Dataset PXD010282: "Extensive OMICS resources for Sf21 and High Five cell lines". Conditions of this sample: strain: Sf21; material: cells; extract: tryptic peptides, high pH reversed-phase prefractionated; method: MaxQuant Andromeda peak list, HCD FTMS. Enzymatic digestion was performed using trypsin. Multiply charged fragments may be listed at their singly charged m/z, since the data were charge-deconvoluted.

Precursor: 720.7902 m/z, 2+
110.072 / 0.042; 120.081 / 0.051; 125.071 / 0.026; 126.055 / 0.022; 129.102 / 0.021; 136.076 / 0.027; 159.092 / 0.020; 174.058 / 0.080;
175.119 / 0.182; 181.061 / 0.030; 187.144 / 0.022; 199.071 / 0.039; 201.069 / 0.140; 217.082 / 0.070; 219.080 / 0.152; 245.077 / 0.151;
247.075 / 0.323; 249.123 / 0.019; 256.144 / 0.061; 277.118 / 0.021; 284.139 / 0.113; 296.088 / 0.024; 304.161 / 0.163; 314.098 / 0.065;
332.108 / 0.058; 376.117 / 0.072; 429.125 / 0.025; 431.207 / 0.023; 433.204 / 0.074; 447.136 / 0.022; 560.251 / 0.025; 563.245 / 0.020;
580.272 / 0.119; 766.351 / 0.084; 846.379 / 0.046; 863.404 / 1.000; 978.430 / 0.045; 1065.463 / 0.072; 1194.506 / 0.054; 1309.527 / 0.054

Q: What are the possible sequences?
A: MDESDPWFEER
Confidence in the match: 0.99

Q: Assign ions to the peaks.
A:
* 863.404 = y6
* 247.075 = b2
* 175.119 = y1
* 304.161 = y2
* 219.080 = a2
* 245.077 = internal-DE
* 580.272 = y4
* 284.139 = internal-PW
* 766.351 = y5
* 433.204 = y3
* 376.117 = b3
* 1065.463 = y8
* 217.082 = internal-ES
* 314.098 = internal-DES-H2O
* 256.144 = internal-PW-CO
* 332.108 = internal-DES
* 1194.506 = y9
* 1309.527 = y10
* 120.081 = imm. F
* 846.379 = y6-NH3
* 978.430 = y7
* 199.071 = internal-ES-H2O
* 560.251 = internal-PWFE
* 431.207 = internal-PWF
* 447.136 = internal-DESD
* 277.118 = internal-FE
* 159.092 = imm. W
* 563.245 = y4-NH3
* 249.123 = internal-FE-CO

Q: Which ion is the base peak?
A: m/z 863.404: y6, the last 6 residues (PWFEER), charge 1+.

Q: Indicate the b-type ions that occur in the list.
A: b2 and b3.

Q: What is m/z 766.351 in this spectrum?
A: The m/z 766.351 peak is y5, meaning the last 5 residues (WFEER), charge 1+.